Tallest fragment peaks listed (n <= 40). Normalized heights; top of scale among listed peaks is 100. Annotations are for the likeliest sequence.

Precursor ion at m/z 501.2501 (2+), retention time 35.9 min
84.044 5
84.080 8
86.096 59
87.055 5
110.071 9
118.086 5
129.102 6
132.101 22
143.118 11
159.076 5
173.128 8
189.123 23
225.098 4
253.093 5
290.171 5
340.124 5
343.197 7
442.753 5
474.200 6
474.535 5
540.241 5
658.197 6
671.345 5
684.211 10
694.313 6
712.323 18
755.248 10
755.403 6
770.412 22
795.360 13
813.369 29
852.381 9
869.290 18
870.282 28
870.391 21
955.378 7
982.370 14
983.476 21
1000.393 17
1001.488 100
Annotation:
- 132.10: y1
- 189.12: y2
- 290.17: y3
- 540.24: b5
- 712.32: b7
- 813.37: b8
- 870.39: b9
- 343.20: y4-H2O
- 694.31: b7-H2O
- 795.36: b8-H2O
- 852.38: b9-H2O
- 173.13: a2
- 1001.49: precursor
- 159.08: int. TG
- 225.10: int. SH
- 253.09: int. HD
- 340.12: int. SHD
- 86.10: immonium L/I
- 110.07: immonium H
Shortlist: {"SLSHDTATGL": 0.90}
Chemical formula: C41H68N12O17
Calculated monoisotopic mass: 1000.4825 Da
Precursor error: +3.1 ppm
Share of listed intensity explained: 62%
Backbone bonds with an ion: 4 of 9
Organism: Homo sapiens
Observed mass: 1000.486 Da
Residues whose order the peaks leave open: S1-D5, T6-A7

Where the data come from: The sample was prepared from Homo sapiens. Sample conditions: run type: fraction series; strain: SK-N-MC expressing HLA-A*02:01; material: cells; health: Ewing sarcoma; treatment: untreated; extract: HLA class I peptides (bb7.2 immunoprecipitation); fraction: 3. There was no protease digestion in this experiment. Instrument | Orbitrap Fusion.